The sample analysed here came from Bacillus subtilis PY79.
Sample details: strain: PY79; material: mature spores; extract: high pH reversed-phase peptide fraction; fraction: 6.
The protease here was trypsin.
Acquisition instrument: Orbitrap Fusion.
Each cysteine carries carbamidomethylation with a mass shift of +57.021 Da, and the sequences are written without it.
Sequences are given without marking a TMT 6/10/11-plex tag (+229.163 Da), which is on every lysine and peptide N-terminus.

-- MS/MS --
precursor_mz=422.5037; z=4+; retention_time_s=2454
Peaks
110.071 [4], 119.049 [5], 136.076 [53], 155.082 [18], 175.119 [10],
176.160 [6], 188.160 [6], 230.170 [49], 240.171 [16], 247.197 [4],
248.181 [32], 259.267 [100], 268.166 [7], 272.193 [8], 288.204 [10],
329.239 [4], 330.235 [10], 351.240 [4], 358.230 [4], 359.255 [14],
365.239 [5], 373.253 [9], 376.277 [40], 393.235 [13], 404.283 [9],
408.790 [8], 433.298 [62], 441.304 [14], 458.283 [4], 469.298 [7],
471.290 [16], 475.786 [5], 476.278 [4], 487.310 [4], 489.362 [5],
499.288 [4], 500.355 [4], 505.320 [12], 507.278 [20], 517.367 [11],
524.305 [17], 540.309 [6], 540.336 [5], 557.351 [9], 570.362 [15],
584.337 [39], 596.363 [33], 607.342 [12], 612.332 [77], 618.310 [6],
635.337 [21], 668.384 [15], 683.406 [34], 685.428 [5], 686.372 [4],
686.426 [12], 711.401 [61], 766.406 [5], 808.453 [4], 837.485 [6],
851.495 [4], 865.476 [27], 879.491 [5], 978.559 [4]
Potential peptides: {"TSGHVPGIIYGK": "99%"}
PTMs: only the fixed ones; Calculated monoisotopic mass: 1685.9870 Da; Mass error: -0.8 ppm; Matched intensity: 48%; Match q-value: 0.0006; Protein: General stress protein Ctc (ctc, P14194); Precursor neutral mass: 1685.986 Da; Stretches of unproven order: T1-H4
Ions assigned:
| m/z | ion |
|---|---|
| 110.071 | imm(H) |
| 136.076 | imm(Y) |
| 230.170 | whole tag |
| 268.166 | internal PGI |
| 376.277 | y1 |
| 433.298 | y2 |
| 584.337 | a4 |
| 596.363 | y3 |
| 612.332 | b4 |
| 683.406 | a5 |
| 711.401 | b5 |
| 808.453 | b6 |
| 837.485 | a7 |
| 865.476 | b7 |
| 978.559 | b8 |